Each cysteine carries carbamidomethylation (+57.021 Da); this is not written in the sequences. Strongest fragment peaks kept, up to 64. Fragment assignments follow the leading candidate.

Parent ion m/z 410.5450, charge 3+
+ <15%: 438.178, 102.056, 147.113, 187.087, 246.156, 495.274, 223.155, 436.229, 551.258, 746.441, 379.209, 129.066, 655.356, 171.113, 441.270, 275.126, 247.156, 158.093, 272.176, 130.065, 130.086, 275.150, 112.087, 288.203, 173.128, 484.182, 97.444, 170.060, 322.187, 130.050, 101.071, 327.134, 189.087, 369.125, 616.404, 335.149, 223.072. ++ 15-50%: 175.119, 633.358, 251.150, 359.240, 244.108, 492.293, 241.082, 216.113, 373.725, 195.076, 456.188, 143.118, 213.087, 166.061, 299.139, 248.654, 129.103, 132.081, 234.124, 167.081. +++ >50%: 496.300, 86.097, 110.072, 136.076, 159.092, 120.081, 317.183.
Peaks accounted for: 175.119 (y1+) | 246.156 (y2+) | 359.240 (y3+) | 496.300 (y4+) | 248.654 (y4++) | 633.358 (y5+) | 317.183 (y5++) | 746.441 (y6+) | 373.725 (y6++) | 495.274 (y8++) | 241.082 (b2+) | 484.182 (b4+) | 158.093 (y1-NH3+) | 223.072 (b2-H2O+) | 213.087 (a2+) | 456.188 (a4+) | 216.113 (internal GW-CO) | 223.155 (internal IH-CO) | 244.108 (internal GW) | 251.150 (internal IH) | 275.126 (internal HH) | 322.187 (internal HLA) | 86.097 (immonium L/I) | 101.071 (immonium Q) | 102.056 (immonium E) | 110.072 (immonium H) | 112.087 (immonium R-NH3) | 159.092 (immonium W)
Interpretation: (pyro)-QEGWIHHLAR (0.99)
PTMs: cyclisation to pyroglutamate on the N-terminus
Theoretical neutral mass: 1228.6101 Da
Intensity explained: 61%
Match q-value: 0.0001
Stretches of unproven order: Q1-E2, G3-W4

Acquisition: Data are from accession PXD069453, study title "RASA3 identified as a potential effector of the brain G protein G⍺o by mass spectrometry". The sample was taken from Mus musculus. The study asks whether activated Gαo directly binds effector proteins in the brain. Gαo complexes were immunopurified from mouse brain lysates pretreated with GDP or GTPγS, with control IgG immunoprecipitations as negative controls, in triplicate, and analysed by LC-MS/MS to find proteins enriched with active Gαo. Conditions of this sample: material: whole brain lysate immunoprecipitate; treatment: control IgG IP; extract: gel plug in-gel tryptic digest. The peptides come from proteins digested with trypsin. The fragmentation method was HCD, and the measurements were made on Q Exactive Plus.